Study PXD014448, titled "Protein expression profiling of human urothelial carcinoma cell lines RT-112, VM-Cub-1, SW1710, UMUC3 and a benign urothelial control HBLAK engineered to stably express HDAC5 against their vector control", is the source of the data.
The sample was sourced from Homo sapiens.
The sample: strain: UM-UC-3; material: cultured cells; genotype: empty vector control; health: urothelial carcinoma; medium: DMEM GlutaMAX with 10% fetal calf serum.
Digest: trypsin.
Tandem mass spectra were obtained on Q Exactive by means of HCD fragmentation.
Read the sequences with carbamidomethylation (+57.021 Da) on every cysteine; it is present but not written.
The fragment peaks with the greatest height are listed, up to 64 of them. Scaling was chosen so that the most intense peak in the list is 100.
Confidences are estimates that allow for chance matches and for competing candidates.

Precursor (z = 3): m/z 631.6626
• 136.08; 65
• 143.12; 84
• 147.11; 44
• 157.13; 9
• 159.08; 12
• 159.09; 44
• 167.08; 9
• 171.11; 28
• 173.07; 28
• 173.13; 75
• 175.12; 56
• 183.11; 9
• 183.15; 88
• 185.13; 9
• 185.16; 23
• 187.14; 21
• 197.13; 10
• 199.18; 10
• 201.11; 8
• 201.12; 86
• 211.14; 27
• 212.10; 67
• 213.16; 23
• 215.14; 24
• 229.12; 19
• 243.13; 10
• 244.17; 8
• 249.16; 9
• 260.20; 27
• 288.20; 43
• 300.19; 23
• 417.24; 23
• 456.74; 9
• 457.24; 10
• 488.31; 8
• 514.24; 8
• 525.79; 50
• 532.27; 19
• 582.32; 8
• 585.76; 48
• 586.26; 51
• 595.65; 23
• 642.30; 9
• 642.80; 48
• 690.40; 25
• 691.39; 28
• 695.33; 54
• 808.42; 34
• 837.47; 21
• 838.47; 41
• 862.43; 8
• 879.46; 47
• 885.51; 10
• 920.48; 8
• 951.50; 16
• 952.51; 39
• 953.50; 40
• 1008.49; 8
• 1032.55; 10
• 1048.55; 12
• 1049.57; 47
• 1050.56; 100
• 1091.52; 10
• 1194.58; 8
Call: SLVLTGQWEALYDEIR
Conf.: confident, 99%
Alternatives: none close
Modifications: none
Theoretical neutral mass: 1891.9680 Da
Intensity explained: 32%
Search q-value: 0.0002
Organism: Homo sapiens
Neutral mass: 1891.966 Da
Peaks accounted for:
mz,ion
136.08,Imm-Y
159.09,Imm-W
173.13,a2
175.12,y1
183.11,b2-H2O
201.12,b2
288.20,y2
300.19,b3
417.24,y3
532.27,y4
695.33,y5
808.42,y6
862.43,y7-NH3
879.46,y7
1008.49,y8
1194.58,y9